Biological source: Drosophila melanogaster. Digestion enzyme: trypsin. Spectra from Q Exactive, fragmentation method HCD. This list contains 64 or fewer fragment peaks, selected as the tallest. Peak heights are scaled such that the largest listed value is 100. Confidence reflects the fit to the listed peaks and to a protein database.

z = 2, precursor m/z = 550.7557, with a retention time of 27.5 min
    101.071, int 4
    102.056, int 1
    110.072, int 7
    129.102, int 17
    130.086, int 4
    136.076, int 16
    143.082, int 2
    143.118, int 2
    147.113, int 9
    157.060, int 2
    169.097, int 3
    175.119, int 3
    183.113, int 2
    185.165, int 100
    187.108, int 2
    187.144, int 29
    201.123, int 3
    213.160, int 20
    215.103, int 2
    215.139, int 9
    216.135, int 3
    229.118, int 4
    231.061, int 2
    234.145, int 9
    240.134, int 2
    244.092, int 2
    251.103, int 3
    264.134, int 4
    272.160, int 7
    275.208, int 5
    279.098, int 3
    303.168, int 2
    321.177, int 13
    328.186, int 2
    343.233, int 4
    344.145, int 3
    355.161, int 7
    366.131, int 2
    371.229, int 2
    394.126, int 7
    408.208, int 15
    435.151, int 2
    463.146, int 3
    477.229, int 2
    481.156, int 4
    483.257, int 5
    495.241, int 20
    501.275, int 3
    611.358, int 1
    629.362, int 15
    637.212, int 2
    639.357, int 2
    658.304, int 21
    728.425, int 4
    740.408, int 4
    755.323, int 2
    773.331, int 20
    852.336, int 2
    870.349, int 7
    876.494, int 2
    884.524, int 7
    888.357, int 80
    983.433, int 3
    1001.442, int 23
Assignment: VLDDYSSSSK
Certainty: 0.90
Alternative assignments: none found
Modifications: none
Formula: C46H73N11O20
Monoisotopic mass: 1099.5033 Da
Error: -5.9 ppm
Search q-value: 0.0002
Source protein: RE24907p (Saf-B, Q8IGV1)
Protein positions: 730-739
Taxon: Drosophila melanogaster
Neutral mass: 1099.497 Da
Annotated peaks:
    101.071, int 4 ?
    102.056, int 1 ?
    110.072, int 7 ?
    129.102, int 17 y1-H2O+
    130.086, int 4 y1-NH3+
    136.076, int 16 imm. Y
    143.082, int 2 ?
    143.118, int 2 ?
    147.113, int 9 y1+
    157.060, int 2 ?
    169.097, int 3 ?
    175.119, int 3 ?
    183.113, int 2 ?
    185.165, int 100 a2+
    187.108, int 2 ?
    187.144, int 29 ?
    201.123, int 3 internal LD-CO
    213.160, int 20 b2+
    215.103, int 2 ?
    215.139, int 9 ?
    216.135, int 3 y2-H2O+
    229.118, int 4 internal LD
    231.061, int 2 internal DD
    234.145, int 9 y2+
    240.134, int 2 ?
    244.092, int 2 ?
    251.103, int 3 internal YS
    264.134, int 4 ?
    272.160, int 7 ?
    275.208, int 5 ?
    279.098, int 3 internal DY
    303.168, int 2 y3-H2O+
    321.177, int 13 y3+
    328.186, int 2 b3+
    343.233, int 4 ?
    344.145, int 3 internal LDD
    355.161, int 7 ?
    366.131, int 2 internal DYS
    371.229, int 2 ?
    394.126, int 7 internal DDY
    408.208, int 15 y4+
    435.151, int 2 ?
    463.146, int 3 ?
    477.229, int 2 y5-H2O+
    481.156, int 4 internal DDYS
    483.257, int 5 ?
    495.241, int 20 y5+
    501.275, int 3 ?
    611.358, int 1 ?
    629.362, int 15 ?
    637.212, int 2 ?
    639.357, int 2 ?
    658.304, int 21 y6+
    728.425, int 4 ?
    740.408, int 4 ?
    755.323, int 2 y7-H2O+
    773.331, int 20 y7+
    852.336, int 2 ?
    870.349, int 7 y8-H2O+
    876.494, int 2 ?
    884.524, int 7 ?
    888.357, int 80 y8+
    983.433, int 3 y9-H2O+
    1001.442, int 23 y9+